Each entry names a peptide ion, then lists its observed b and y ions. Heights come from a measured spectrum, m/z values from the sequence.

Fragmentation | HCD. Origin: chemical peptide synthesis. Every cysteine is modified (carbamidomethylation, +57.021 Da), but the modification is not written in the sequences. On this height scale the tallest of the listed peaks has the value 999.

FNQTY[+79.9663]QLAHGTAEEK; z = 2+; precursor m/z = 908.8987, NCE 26
147.113 → 100 = y1
262.119 → 210 = b2
276.155 → 470 = y2
390.177 → 260 = b3
405.198 → 90 = y3
476.235 → 230 = y4
491.225 → 220 = b4
577.283 → 150 = y5
634.304 → 929 = y6
714.314 → 320 = y12^2
734.255 → 80 = b5
771.363 → 999 = y7
778.343 → 609 = y13^2
835.365 → 539 = y14^2
835.846 → 380 = b14^2
842.400 → 699 = y8
862.313 → 90 = b6
955.484 → 420 = y9
975.397 → 100 = b7
1046.434 → 230 = b8
1083.543 → 340 = y10
1183.493 → 460 = b9
1240.515 → 80 = b10
1326.573 → 400 = y11
1341.562 → 90 = b11
1427.620 → 420 = y12
1541.642 → 340 = b13
1670.685 → 80 = b14

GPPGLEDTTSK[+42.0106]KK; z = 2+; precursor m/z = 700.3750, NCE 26
147.113 → 30 = y1
155.081 → 350 = b2
252.134 → 60 = b3
275.208 → 30 = y2
309.156 → 70 = b4
422.240 → 170 = b5
532.345 → 20 = y4
551.282 → 80 = b6
623.338 → 440 = y11^2
633.393 → 20 = y5
666.309 → 50 = b7
671.864 → 220 = y12^2
734.441 → 120 = y6
849.468 → 170 = y7
978.510 → 220 = y8
1091.594 → 60 = y9
1148.616 → 210 = y10
1245.668 → 999 = y11
1253.637 → 50 = b12

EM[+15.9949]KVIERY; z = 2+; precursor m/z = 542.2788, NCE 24
277.085 → 310 = b2
338.182 → 190 = y2
404.240 → 250 = y6^2
451.742 → 470 = b7^2
467.225 → 460 = y3
477.758 → 739 = y7^2
504.249 → 310 = b4
580.309 → 999 = y4
679.377 → 779 = y5
807.472 → 599 = y6

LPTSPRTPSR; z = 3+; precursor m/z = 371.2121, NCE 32
175.119 → 140 = y1
211.144 → 20 = b2
357.206 → 110 = y6^2
359.204 → 50 = y3
400.722 → 300 = y7^2
451.246 → 989 = y8^2
460.251 → 60 = y4
499.773 → 999 = y9^2

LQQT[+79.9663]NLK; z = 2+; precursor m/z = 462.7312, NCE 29
147.113 → 559 = y1
242.150 → 999 = b2
260.197 → 230 = y2
374.240 → 340 = y3
406.189 → 190 = y6^2
555.254 → 80 = y4
683.312 → 440 = y5
778.349 → 60 = b6
811.371 → 100 = y6

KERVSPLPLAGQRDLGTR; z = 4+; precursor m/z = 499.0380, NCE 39
175.119 → 403 = y1
276.167 → 19 = y2
300.677 → 19 = b5^2
303.184 → 38 = b8^3
333.188 → 38 = y3
349.203 → 192 = b6^2
395.223 → 58 = y11^3
405.745 → 58 = b7^2
446.272 → 269 = y4
451.744 → 77 = y8^2
454.272 → 19 = b8^2
487.262 → 423 = y9^2
543.804 → 346 = y10^2
561.299 → 77 = y5
592.331 → 999 = y11^2
600.346 → 96 = b5
622.350 → 19 = y17^3
697.399 → 38 = b6
810.483 → 77 = b7

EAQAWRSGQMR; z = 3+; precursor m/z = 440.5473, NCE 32
175.119 → 180 = y1
201.087 → 20 = b2
306.159 → 40 = y2
367.690 → 300 = y6^2
434.218 → 30 = y3
443.712 → 60 = b8^2
460.730 → 659 = y7^2
491.239 → 70 = y4
496.248 → 999 = y8^2
560.277 → 420 = y9^2
578.271 → 210 = y5
595.796 → 120 = y10^2

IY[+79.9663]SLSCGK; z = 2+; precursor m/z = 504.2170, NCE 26
147.113 → 60 = y1
204.134 → 90 = y2
357.121 → 480 = b2
364.165 → 110 = y3
444.153 → 160 = b3
451.197 → 270 = y4
557.237 → 60 = b4
564.281 → 110 = y5
644.269 → 10 = b5
651.313 → 999 = y6
894.343 → 839 = y7

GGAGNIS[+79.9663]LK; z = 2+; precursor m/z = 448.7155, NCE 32
115.050 → 549 = b2
147.113 → 999 = y1
186.087 → 450 = b3
243.109 → 240 = b4
260.197 → 310 = y2
427.195 → 370 = y3
540.279 → 80 = y4
654.322 → 170 = y5
711.344 → 779 = y6
782.381 → 260 = y7

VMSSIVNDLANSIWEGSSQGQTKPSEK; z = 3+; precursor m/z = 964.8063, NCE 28
147.113 → 130 = y1
231.116 → 565 = b2
318.148 → 174 = b3
405.180 → 130 = b4
460.240 → 999 = y4
518.264 → 261 = b5
588.335 → 217 = y5
617.333 → 87 = b6
689.383 → 174 = y6
774.868 → 217 = y14^2
874.463 → 217 = y8
931.948 → 130 = y17^2
959.487 → 348 = b9
967.466 → 391 = y18^2
1002.521 → 87 = y9
1024.008 → 174 = y19^2
1081.522 → 174 = y20^2
1089.553 → 130 = y10
1138.543 → 521 = y21^2
1176.585 → 130 = y11
1188.077 → 608 = y22^2
1233.607 → 391 = y12
1331.651 → 565 = y25^2
1362.650 → 304 = y13
1548.729 → 304 = y14
1661.813 → 87 = y15

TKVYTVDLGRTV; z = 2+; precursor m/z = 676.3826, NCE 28
230.150 → 500 = b2
329.218 → 390 = b3
375.235 → 10 = y3
432.257 → 90 = y4
492.282 → 130 = b4
545.341 → 220 = y5
567.319 → 40 = b10^2
593.329 → 50 = b5
617.843 → 30 = b11^2
625.859 → 90 = y11^2
660.367 → 230 = y6
692.398 → 50 = b6
759.436 → 210 = y7
807.425 → 60 = b7
860.484 → 470 = y8
920.509 → 20 = b8
1023.547 → 999 = y9
1122.615 → 859 = y10